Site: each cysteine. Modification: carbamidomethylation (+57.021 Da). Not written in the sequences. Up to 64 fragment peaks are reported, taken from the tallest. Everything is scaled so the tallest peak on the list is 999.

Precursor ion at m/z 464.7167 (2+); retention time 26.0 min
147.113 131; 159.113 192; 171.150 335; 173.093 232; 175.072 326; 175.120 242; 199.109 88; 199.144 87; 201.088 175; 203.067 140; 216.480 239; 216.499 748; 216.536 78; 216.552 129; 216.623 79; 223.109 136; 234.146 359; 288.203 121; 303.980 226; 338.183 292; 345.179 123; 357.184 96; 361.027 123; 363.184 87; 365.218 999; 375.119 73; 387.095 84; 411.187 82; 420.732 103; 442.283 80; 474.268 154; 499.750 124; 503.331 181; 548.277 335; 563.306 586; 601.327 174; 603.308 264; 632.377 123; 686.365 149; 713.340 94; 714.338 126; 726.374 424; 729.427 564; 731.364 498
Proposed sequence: DSYSLESK
Match probability: 0.98
Modifications: none | Theoretical neutral mass: 927.4185 Da | Mass error: +0.3 ppm | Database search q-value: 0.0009 | From protein: Echinoderm microtubule-associated protein-like 2 (eml2, Q4KMH7) | Location: 196-203 | Residues the ladder does not order: D1-S2, S4-E6
Assignments: 147.113 is y1, 175.072 is a2, 203.067 is b2, 234.146 is y2, 345.179 is y3-H2O, 563.306 is y5, 726.374 is y6

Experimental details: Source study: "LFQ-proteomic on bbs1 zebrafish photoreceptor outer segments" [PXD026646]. Sample species: Danio rerio. Conditions of this sample: material: photoreceptor outer segments (retina); genotype: bbs1 knockout; time: adult, 5 months; extract: sucrose gradient enriched outer segments. Digestion enzyme: trypsin. The fragmentation method was HCD, and the measurements were made on Q Exactive HF.